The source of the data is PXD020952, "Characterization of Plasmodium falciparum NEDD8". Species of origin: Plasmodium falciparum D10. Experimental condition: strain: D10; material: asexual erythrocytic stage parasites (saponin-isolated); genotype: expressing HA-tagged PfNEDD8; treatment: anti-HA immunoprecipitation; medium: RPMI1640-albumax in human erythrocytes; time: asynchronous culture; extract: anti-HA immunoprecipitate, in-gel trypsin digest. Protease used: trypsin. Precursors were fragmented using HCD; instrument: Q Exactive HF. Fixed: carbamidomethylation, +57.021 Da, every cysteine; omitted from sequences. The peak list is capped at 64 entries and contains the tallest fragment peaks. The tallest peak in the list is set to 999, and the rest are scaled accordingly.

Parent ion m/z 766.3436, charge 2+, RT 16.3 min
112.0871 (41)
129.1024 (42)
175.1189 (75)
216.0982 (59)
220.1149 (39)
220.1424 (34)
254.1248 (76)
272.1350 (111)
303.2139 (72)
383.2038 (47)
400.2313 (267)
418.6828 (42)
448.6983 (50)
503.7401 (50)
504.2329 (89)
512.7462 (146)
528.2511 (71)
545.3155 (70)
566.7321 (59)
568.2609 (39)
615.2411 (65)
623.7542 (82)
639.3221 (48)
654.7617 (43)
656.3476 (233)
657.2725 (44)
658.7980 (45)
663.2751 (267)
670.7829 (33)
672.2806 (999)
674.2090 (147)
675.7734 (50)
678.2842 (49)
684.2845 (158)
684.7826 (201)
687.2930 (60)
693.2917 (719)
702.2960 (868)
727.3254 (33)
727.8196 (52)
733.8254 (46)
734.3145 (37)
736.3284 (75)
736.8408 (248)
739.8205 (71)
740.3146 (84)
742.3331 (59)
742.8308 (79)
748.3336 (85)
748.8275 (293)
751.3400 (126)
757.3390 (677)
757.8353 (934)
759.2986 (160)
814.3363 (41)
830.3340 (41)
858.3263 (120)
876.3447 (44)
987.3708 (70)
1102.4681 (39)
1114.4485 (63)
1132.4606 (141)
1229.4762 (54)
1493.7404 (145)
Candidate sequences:
#1 SQYEQLAEQNRK + a calcium ion in place of two protons (+37.947 Da) (site open) | 90%
From protein: Keratin, type I cytoskeletal 10 (KRT10, P13645)
Position in protein: 323-334
Organism: Homo sapiens
Neutral mass: 1530.673 Da
Peak assignments:
112.0871 (41) = imm. R-NH3
129.1024 (42) = y1-H2O
175.1189 (75) = ?
216.0982 (59) = b2
220.1149 (39) = ?
220.1424 (34) = ?
254.1248 (76) = ?
272.1350 (111) = ?
303.2139 (72) = y2
383.2038 (47) = ?
400.2313 (267) = y3-NH3
418.6828 (42) = ?
448.6983 (50) = ?
503.7401 (50) = ?
504.2329 (89) = ?
512.7462 (146) = ?
528.2511 (71) = EQNR internal
545.3155 (70) = y4
566.7321 (59) = ?
568.2609 (39) = y9-H2O(2+)
615.2411 (65) = ?
623.7542 (82) = ?
639.3221 (48) = ?
654.7617 (43) = ?
656.3476 (233) = y5-H2O
657.2725 (44) = ?
658.7980 (45) = y10(2+)
663.2751 (267) = ?
670.7829 (33) = ?
672.2806 (999) = ?
674.2090 (147) = b5
675.7734 (50) = ?
678.2842 (49) = ?
684.2845 (158) = b11-H2O(2+)
684.7826 (201) = b11-NH3(2+)
687.2930 (60) = ?
693.2917 (719) = b11(2+)
702.2960 (868) = ?
727.3254 (33) = ?
727.8196 (52) = ?
733.8254 (46) = ?
734.3145 (37) = ?
736.3284 (75) = ?
736.8408 (248) = ?
739.8205 (71) = ?
740.3146 (84) = ?
742.3331 (59) = ?
742.8308 (79) = ?
748.3336 (85) = ?
748.8275 (293) = ?
751.3400 (126) = ?
757.3390 (677) = precursor-H2O(2+)
757.8353 (934) = precursor-NH3(2+)
759.2986 (160) = ?
814.3363 (41) = ?
830.3340 (41) = a7
858.3263 (120) = b7
876.3447 (44) = ?
987.3708 (70) = b8
1102.4681 (39) = ?
1114.4485 (63) = ?
1132.4606 (141) = ?
1229.4762 (54) = b10
1493.7404 (145) = ?